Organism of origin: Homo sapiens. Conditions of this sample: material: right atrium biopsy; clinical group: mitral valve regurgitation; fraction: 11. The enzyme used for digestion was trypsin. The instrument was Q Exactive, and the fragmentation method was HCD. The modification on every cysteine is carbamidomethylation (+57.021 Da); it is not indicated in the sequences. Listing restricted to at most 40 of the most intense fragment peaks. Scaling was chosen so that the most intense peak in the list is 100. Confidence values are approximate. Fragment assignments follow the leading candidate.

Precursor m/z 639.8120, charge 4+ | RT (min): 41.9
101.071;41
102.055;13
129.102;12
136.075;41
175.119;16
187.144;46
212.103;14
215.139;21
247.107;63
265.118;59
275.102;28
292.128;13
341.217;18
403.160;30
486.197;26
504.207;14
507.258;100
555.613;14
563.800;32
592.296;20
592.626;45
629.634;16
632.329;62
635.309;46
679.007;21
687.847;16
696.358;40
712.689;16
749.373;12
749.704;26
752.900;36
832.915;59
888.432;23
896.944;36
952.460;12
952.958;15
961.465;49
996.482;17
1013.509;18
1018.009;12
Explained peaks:
* 175.119 = y1+
* 1013.509 = y8+
* 507.258 = y8++
* 563.800 = y9++
* 632.329 = y10++
* 696.358 = y11++
* 752.900 = y12++
* 832.915 = y13++
* 555.613 = y13+++
* 896.944 = y14++
* 961.465 = y15++
* 1018.009 = y16++
* 679.007 = y16+++
* 712.689 = y17+++
* 996.482 = y8-NH3+
* 687.847 = y11-NH3++
* 888.432 = y14-NH3++
* 952.460 = y15-H2O++
* 952.958 = y15-NH3++
* 275.102 = b2-H2O+
* 403.160 = b3-H2O+
* 504.207 = b4-H2O+
* 102.055 = a1+
* 265.118 = a2+
* 187.144 = internal-TL-CO
* 215.139 = internal-TL
* 292.128 = internal-YQ
* 101.071 = imm Q
* 136.075 = imm Y
Candidates, best first:
* EYQTLEQCLQHIPVNEENRR | secure
PTMs: only the fixed ones; Theoretical neutral mass: 2555.2187 Da; Intensity explained: 75%; Cleavages seen: 11 of 19; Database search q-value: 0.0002; Protein's organism: Homo sapiens; Order not fixed by the main ion series: E1-Q3, P13-R19